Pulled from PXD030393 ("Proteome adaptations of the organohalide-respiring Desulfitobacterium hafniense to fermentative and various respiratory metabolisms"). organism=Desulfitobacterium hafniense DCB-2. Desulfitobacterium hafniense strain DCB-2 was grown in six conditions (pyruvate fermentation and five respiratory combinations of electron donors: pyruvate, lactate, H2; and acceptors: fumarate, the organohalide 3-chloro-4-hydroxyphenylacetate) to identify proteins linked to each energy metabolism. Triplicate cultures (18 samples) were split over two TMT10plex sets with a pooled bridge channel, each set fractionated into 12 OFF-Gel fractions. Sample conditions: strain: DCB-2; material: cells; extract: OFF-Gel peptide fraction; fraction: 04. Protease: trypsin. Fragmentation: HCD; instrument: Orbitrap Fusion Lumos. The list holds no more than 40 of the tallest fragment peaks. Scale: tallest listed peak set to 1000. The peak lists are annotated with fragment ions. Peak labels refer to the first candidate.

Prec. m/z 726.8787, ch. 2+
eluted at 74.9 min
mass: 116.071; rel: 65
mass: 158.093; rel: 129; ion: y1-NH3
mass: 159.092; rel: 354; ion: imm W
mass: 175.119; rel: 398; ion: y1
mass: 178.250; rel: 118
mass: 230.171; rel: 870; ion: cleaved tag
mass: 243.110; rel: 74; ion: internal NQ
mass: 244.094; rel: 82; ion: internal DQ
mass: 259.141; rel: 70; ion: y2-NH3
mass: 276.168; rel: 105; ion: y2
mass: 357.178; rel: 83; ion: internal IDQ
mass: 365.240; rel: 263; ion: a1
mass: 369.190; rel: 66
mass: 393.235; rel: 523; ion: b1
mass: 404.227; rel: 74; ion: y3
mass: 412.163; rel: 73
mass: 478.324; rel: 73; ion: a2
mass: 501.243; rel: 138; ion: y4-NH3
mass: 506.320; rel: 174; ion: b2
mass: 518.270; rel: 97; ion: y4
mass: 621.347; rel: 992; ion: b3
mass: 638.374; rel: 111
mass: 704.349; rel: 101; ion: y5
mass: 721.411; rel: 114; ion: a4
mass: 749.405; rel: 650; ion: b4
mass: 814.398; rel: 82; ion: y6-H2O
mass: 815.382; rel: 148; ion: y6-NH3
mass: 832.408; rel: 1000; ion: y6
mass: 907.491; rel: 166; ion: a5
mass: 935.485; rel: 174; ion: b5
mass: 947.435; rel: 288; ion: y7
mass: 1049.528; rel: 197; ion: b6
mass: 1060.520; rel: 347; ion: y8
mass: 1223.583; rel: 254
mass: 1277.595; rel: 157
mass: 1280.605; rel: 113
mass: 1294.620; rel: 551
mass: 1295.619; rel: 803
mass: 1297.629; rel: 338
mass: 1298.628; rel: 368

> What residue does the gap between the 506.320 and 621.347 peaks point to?
The distance between the peaks is 115.027, which fits the residue mass of aspartate (D), 115.027.

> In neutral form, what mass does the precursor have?
1451.743 Da, i.e. (m/z − 1.00728) × 2.

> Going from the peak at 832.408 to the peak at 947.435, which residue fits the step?
Here the gap is 115.027, a match for aspartate (D) with its residue mass of 115.027.

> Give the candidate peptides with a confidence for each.
* [TMT6plex]-YIDQWNQTR (almost certain)

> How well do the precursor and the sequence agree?
Calculation gives m/z 726.8753, hence an error of +4.7 ppm.

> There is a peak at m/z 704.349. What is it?
You are looking at y5 at m/z 704.349, which corresponds to the last 5 residues (WNQTR), charge 1+.